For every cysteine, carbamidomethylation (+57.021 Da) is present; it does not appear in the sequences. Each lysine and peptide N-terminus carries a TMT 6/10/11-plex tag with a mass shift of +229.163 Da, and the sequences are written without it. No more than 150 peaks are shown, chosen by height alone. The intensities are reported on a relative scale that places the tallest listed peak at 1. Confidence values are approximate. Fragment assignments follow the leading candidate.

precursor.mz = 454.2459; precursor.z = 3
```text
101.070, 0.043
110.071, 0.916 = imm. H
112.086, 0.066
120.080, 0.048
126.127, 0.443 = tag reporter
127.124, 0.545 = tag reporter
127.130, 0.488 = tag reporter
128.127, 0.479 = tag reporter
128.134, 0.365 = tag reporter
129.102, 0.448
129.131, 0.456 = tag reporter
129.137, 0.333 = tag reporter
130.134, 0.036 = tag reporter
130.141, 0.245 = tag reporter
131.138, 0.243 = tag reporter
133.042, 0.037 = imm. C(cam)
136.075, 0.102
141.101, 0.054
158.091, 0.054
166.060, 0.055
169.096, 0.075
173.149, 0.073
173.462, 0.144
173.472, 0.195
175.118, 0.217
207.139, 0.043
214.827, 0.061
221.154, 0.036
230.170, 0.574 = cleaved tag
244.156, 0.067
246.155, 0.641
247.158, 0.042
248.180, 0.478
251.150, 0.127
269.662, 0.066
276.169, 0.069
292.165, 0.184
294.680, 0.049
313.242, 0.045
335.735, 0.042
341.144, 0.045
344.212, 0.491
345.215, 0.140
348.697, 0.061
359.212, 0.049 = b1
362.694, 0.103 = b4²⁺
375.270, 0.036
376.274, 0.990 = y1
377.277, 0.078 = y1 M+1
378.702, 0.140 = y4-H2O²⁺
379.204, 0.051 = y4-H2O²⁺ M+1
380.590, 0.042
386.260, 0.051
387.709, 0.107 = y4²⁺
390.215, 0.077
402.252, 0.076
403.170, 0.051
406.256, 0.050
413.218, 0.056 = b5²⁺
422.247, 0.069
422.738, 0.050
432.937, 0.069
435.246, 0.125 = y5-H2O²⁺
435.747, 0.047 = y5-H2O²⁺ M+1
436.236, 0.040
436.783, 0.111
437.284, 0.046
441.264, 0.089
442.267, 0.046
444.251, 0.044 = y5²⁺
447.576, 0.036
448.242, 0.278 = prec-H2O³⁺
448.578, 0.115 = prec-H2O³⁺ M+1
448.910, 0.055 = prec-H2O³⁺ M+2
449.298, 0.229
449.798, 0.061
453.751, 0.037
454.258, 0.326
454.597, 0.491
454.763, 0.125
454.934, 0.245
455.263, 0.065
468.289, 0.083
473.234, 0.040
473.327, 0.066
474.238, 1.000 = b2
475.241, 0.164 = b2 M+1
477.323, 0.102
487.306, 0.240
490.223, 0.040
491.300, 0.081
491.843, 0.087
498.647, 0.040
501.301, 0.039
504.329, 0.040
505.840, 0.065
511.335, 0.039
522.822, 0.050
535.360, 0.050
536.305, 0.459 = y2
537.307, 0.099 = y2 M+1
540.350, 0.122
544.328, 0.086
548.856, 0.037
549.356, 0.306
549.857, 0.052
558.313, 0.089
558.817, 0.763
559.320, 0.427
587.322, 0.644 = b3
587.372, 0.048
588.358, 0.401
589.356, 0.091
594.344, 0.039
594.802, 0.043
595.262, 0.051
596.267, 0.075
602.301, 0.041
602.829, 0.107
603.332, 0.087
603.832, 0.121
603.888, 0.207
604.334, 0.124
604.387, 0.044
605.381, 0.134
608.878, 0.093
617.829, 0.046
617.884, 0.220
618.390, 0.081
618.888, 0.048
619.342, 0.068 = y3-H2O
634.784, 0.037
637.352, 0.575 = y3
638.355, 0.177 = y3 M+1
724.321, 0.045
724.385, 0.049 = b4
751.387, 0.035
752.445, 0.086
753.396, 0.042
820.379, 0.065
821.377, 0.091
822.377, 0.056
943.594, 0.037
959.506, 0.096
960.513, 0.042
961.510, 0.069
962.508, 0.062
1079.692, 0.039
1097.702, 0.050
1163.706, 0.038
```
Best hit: EDLHTCK
Assignment confidence: 0.99
Monoisotopic mass: 1359.7222 Da; Error: -4.7 ppm; Share of listed intensity explained: 46%; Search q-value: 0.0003; From protein: Amidohydrolase-related domain-containing protein (CTHT_0019320, G0S318); Location: 86-92; Observed mass: 1359.716 Da; Stretches of unproven order: none

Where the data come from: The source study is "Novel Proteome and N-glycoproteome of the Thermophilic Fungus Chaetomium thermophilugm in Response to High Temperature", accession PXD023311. Sampled organism(s): Thermochaetoides thermophila. Sample conditions: strain: CGMCC 3.17990; material: mycelium; medium: CCM medium; time: 3 days growth; temperature: 30, 50 and 55 °C mixed in one TMT set; fraction: 7. The protease used was trypsin. Instrument: Q Exactive Plus, HCD.